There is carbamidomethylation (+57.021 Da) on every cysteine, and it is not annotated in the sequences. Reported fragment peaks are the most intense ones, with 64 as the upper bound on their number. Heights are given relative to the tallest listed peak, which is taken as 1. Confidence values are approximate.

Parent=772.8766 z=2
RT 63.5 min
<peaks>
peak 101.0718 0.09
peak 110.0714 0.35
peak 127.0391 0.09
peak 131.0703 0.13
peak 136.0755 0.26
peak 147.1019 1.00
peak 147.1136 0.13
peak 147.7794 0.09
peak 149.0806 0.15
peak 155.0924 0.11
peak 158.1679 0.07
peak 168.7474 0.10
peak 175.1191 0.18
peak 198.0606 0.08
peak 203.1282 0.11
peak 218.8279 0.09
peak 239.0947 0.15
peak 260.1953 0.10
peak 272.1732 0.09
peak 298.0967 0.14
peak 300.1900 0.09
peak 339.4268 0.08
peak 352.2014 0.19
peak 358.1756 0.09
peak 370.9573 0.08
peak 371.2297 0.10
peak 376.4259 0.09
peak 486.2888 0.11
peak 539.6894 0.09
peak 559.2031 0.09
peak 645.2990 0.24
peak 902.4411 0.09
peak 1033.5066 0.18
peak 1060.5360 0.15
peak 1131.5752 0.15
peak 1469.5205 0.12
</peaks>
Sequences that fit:
1. TLHCPDTFSPELK (prob. 90%)
Monoisotopic mass: 1543.7341 Da
Mass error: +3.0 ppm
Backbone bonds with an ion: 5 of 12
Protein's organism: Chlamydomonas reinhardtii
Residues whose order the peaks leave open: T1-H3, P5-S9, P10-E11
Annotated peaks:
<peaks>
peak 101.0718 0.09 [?]
peak 110.0714 0.35 [imm H]
peak 127.0391 0.09 [?]
peak 131.0703 0.13 [?]
peak 136.0755 0.26 [?]
peak 147.1019 1.00 [?]
peak 147.1136 0.13 [y1+]
peak 147.7794 0.09 [?]
peak 149.0806 0.15 [?]
peak 155.0924 0.11 [?]
peak 158.1679 0.07 [?]
peak 168.7474 0.10 [?]
peak 175.1191 0.18 [?]
peak 198.0606 0.08 [?]
peak 203.1282 0.11 [?]
peak 218.8279 0.09 [?]
peak 239.0947 0.15 [?]
peak 260.1953 0.10 [y2+]
peak 272.1732 0.09 [?]
peak 298.0967 0.14 [?]
peak 300.1900 0.09 [?]
peak 339.4268 0.08 [?]
peak 352.2014 0.19 [b3+]
peak 358.1756 0.09 [?]
peak 370.9573 0.08 [?]
peak 371.2297 0.10 [y3-H2O+]
peak 376.4259 0.09 [?]
peak 486.2888 0.11 [y4+]
peak 539.6894 0.09 [?]
peak 559.2031 0.09 [?]
peak 645.2990 0.24 [?]
peak 902.4411 0.09 [?]
peak 1033.5066 0.18 [y9+]
peak 1060.5360 0.15 [?]
peak 1131.5752 0.15 [?]
peak 1469.5205 0.12 [?]
</peaks>

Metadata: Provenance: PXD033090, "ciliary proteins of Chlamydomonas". Organism of origin: Chlamydomonas reinhardtii. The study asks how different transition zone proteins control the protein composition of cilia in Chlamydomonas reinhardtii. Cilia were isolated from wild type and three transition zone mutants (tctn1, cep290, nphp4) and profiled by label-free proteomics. Cilia isolated by pH shock deciliation and sucrose gradient; RIPA lysis, acetone precipitation, reduction/alkylation, trypsin digestion in SDC; nano-LC C18 (EASY-nLC1200) on Q Exactive HF-X, DDA top 20 HCD; label-free quantification. Enzymatic digestion was performed using trypsin. Peptides were fragmented with HCD.